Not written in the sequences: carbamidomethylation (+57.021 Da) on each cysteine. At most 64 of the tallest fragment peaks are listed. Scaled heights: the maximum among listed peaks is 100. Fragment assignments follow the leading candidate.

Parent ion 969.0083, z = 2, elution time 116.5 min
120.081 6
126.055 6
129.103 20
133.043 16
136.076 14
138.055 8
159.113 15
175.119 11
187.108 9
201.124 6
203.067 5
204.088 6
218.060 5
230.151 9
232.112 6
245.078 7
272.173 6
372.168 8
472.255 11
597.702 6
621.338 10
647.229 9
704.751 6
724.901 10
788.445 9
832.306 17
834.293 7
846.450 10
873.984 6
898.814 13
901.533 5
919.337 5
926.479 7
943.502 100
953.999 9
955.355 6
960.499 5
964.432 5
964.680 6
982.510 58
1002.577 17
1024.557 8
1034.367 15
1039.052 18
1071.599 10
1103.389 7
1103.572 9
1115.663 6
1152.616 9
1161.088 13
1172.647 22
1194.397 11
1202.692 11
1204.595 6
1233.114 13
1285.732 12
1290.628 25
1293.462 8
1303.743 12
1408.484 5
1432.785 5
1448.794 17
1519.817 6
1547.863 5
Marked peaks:
| m/z | ion |
|---|---|
| 175.119 | y1 +R |
| 272.173 | y2 +P |
| 788.445 | y6 |
| 901.533 | y7 +I |
| 1002.577 | y8 +T |
| 1115.663 | y9 +I |
| 1202.692 | y10 +S |
| 1303.743 | y11 +T |
| 1432.785 | y12 +E |
| 1519.817 | y13 +S |
| 187.108 | b2 +SV |
| 1285.732 | y11-H2O |
| 159.113 | a2 |
Best candidate: SVETSETSITITWTKPR with an M+1 precursor
Estimated confidence: 90%
Mods: none
Elemental formula: C84H138N22O30
Calculated mass: 1934.9949 Da
Bonds covered: 11 of 16
Neutral mass: 1936.002 Da (M+1 peak)
Residues the ladder does not order: S1-V2, E3-T4, T12-K15
Probable second peptide in the scan: SFHCDGQSDCVDGSDEIGCAQVYITKPPQPSYVR [z=4] - b3 372.168, y5 621.338, b5 647.229, b7 832.306, y7 846.450, b8 919.337, y8 943.502, b9 1034.367, y9 1071.599, y10 1172.647, b10 1194.397, b11 1293.462, y12 1448.794, y13 1547.863

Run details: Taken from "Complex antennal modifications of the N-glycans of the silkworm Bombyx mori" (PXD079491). The sample was prepared from Bombyx mori. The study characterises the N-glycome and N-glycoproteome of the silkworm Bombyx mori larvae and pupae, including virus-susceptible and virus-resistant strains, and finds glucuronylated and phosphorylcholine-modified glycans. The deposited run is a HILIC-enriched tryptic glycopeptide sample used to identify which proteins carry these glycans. Conditions of this sample: extract: HILIC glycopeptide enrichment, trypsin in-solution digest. Proteolytic enzyme: trypsin. Instrument: Q Exactive HF (fragmentation by HCD).